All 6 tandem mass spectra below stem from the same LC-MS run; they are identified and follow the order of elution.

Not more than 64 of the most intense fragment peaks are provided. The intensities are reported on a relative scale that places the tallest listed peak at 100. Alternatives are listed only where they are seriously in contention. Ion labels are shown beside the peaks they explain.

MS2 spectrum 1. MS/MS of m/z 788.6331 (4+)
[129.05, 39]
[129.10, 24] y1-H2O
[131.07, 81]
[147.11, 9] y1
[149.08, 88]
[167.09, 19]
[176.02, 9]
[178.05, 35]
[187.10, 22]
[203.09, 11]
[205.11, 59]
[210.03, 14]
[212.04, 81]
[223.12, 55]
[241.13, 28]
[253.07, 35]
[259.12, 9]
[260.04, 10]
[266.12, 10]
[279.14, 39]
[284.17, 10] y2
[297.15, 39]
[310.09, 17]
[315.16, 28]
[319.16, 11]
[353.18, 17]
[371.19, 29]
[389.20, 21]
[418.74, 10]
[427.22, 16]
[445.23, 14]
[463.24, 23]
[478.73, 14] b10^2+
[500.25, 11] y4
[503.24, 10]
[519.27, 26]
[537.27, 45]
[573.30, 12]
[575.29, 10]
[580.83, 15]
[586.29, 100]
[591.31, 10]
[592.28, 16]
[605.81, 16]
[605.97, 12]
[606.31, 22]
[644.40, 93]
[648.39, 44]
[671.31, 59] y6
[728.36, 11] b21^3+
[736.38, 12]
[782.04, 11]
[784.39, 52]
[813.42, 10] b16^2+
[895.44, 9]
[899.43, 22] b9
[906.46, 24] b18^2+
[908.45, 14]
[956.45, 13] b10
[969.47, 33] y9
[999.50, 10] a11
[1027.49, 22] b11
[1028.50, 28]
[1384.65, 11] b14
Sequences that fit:
* NLRGANGTDGAQTQKLGEENQGQLGNESHK: good, 90%
Modified residues: none | Bond coverage: 11 of 29 | Protein's organism: Mus musculus

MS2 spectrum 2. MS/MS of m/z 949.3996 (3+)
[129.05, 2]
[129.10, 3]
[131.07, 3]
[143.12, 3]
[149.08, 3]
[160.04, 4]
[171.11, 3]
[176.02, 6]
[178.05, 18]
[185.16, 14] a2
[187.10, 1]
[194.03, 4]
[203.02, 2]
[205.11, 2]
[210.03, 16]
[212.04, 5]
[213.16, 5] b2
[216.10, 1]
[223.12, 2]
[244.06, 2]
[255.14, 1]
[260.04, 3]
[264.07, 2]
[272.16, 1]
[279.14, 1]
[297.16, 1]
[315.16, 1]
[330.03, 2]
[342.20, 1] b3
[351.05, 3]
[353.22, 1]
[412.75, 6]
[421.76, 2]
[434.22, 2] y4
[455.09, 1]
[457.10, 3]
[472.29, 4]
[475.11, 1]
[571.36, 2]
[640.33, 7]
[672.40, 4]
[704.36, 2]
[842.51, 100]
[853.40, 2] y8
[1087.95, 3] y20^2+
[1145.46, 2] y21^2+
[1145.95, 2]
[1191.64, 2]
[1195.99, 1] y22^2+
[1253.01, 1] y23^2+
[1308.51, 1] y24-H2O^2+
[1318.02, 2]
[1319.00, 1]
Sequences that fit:
* VIENTDGSEEEMDARDSDFNGTKASE: good, 90%
Modified residues: none | Bond coverage: 7 of 25 | Protein's organism: Mus musculus

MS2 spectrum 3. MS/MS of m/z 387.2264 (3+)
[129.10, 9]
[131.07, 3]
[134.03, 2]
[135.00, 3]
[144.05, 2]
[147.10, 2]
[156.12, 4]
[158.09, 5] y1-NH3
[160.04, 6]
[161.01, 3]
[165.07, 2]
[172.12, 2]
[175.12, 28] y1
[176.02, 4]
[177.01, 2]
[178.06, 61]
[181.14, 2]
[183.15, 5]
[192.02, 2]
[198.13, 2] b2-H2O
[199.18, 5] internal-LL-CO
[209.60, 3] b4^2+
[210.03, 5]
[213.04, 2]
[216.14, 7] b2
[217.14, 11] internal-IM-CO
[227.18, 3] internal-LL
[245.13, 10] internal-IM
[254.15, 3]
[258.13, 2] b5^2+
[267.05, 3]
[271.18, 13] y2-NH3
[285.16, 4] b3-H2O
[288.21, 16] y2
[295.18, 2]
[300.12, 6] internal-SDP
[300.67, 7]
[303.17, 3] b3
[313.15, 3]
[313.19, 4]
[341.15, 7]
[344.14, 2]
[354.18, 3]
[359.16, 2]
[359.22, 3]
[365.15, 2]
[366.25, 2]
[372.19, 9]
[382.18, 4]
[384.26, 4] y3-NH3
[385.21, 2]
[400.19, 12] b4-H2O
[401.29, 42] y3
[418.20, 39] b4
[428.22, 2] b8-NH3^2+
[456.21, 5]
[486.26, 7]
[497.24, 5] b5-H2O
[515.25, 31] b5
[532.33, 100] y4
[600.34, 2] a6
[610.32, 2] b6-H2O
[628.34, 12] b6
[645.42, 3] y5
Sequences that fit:
* SKSDPIMLLR: good, 90%
Modified residues: none | Bond coverage: 8 of 9 | Protein's organism: Mus musculus

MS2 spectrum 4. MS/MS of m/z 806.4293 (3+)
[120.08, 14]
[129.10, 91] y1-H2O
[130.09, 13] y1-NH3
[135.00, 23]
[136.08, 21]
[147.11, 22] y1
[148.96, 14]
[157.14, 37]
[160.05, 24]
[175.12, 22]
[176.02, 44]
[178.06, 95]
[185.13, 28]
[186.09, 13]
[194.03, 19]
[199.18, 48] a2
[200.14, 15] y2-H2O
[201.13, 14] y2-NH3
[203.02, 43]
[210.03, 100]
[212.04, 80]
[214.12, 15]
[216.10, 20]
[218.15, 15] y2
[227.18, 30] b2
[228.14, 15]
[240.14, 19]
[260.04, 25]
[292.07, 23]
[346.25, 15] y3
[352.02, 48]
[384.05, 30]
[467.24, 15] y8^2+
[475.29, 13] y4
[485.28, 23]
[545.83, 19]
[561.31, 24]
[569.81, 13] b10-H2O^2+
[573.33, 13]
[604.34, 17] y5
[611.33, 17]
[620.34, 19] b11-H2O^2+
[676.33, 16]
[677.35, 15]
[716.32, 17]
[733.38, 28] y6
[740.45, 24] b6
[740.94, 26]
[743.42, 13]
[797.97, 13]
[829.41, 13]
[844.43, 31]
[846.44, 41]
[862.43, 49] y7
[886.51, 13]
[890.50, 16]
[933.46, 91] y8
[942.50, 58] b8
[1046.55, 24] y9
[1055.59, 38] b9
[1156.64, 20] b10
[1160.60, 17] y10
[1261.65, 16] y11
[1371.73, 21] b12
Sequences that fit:
* LLEERVSDLTTNLAEEEEKAK: good, 90%
Modified residues: none | Bond coverage: 15 of 20 | Protein's organism: Mus musculus

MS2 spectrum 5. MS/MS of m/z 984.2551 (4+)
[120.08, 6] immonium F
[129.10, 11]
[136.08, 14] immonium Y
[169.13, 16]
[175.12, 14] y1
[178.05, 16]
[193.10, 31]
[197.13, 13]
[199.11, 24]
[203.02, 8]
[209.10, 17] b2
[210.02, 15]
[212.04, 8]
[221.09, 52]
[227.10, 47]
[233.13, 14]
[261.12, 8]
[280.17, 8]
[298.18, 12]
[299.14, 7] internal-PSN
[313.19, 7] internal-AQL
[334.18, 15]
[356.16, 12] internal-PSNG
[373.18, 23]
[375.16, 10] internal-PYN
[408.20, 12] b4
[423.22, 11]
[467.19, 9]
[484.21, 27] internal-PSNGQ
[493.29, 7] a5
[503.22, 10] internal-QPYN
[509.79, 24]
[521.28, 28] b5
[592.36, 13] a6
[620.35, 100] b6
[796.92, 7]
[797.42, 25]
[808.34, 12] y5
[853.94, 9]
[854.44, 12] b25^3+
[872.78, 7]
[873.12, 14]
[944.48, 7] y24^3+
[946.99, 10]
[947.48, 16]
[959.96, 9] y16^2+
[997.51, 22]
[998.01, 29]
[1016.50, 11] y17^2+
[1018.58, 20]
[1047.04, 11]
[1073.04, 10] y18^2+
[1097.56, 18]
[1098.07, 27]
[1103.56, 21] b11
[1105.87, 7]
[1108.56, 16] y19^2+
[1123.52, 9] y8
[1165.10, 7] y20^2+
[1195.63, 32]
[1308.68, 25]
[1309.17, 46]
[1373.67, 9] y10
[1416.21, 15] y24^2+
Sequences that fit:
* HAAQLVPSNGQPYNQLAILASSKGDHLTTIFYYC[Carbamidomethyl]R: good, 90%
Modified residues: carbamidomethylation on C34 | Bond coverage: 14 of 34 | Protein's organism: Mus musculus

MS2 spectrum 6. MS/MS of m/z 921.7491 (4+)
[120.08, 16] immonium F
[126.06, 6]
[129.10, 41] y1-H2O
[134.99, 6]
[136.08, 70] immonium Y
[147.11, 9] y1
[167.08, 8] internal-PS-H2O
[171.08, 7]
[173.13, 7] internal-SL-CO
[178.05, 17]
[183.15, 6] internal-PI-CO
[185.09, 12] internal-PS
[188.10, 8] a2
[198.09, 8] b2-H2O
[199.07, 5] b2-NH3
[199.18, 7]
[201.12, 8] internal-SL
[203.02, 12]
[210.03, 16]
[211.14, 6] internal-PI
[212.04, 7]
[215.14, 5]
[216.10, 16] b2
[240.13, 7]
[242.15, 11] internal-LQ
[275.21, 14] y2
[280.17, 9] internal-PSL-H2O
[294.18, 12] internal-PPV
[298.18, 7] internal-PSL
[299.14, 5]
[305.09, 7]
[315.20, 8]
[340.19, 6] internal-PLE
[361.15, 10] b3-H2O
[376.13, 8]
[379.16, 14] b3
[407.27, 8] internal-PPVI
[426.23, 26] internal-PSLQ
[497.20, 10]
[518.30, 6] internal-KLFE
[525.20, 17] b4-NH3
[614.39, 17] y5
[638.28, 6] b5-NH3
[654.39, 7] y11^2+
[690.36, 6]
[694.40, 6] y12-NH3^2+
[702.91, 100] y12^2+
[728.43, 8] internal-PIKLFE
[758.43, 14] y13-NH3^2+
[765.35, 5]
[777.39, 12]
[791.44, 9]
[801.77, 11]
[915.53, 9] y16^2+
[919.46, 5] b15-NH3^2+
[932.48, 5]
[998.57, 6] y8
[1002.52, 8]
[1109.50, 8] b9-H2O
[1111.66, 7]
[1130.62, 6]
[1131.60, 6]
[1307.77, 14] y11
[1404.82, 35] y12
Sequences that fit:
* QSYYLQTQDPIKLFEPSLQPPVIQQQPLEKK: good, 90%
Modified residues: none | Bond coverage: 9 of 30 | Protein's organism: Mus musculus

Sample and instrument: Sample species: Mus musculus. The study asks how the NMD endonuclease SMG6 acts in male germ cells and whether it links to the chromatoid body and the piRNA pathway. Testis lysates from adult mice were immunoprecipitated with anti-SMG6, anti-SMG7 or rabbit IgG control, and the bound proteins were identified by mass spectrometry. Conditions of this sample: material: testis lysate; treatment: immunoprecipitation with anti-SMG7. Protease for the digest: trypsin. MS instrument: LTQ Orbitrap Elite | fragmentation: HCD.